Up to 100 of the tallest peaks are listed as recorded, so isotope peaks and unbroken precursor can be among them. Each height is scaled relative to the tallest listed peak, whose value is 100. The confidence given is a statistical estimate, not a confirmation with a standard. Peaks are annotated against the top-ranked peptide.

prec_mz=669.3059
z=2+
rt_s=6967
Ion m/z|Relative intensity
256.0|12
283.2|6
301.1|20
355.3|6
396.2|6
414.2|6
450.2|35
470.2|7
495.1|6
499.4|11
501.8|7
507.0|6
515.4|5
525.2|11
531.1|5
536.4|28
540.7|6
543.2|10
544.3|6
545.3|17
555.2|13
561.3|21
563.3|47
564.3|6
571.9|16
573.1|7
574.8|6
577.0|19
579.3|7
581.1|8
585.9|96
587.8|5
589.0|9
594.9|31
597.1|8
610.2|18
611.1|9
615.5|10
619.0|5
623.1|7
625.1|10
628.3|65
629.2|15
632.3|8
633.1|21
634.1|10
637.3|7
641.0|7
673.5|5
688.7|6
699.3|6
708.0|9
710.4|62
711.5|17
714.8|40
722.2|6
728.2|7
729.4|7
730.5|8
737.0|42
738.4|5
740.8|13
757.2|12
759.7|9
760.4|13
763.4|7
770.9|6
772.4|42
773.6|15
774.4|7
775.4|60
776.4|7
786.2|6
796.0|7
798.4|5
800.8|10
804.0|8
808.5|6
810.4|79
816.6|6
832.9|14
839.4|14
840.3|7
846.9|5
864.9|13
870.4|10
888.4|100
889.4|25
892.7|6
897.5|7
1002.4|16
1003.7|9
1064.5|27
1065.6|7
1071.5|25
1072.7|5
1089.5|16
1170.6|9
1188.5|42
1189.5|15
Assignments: y4 450.2, y5 +L 563.3, y6 +F 710.4, y7 +E 839.4, y9 +PQ 1064.5, b6 628.3, b7 +F 775.4, b8 +L 888.4, b9 +N 1002.4, b10 +S 1089.5, b11 +V 1188.5, b6-H2O 610.2, b7-H2O 757.2, b8-H2O 870.4, b10-H2O 1071.5, b11-H2O 1170.6, y5 isotope 564.3, b6-H2O isotope 611.1, b6 isotope 629.2, y6 isotope 711.5, b7 isotope 776.4, y7 isotope 840.3, b8 isotope 889.4, y9 isotope 1065.6, b11 isotope 1189.5
Top candidate: DSAPQEFLNSVM
Reliability: 99%
Mods: none; Elemental formula: C57H88N14O21S; Theoretical neutral mass: 1336.5969 Da; Error: +0.2 ppm; Intensity explained: 41%; From protein: 26S proteasome regulatory subunit rpn2 (rpn2, O74762); Position in protein: 264-275; Taxon: Schizosaccharomyces pombe; Measured neutral mass: 1336.597 Da; Order not fixed by the main ion series: D1-A3, P4-Q5

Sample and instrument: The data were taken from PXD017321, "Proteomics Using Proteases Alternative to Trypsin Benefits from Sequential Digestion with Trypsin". Source species: Schizosaccharomyces pombe OY26. The sample: strain: oy26; material: whole cell lysate; extract: in-gel digest with AspN. The proteins were cleaved with Asp-N. Setup: LTQ Orbitrap Elite, CID. Expect fragment mass errors of up to 0.5 m/z.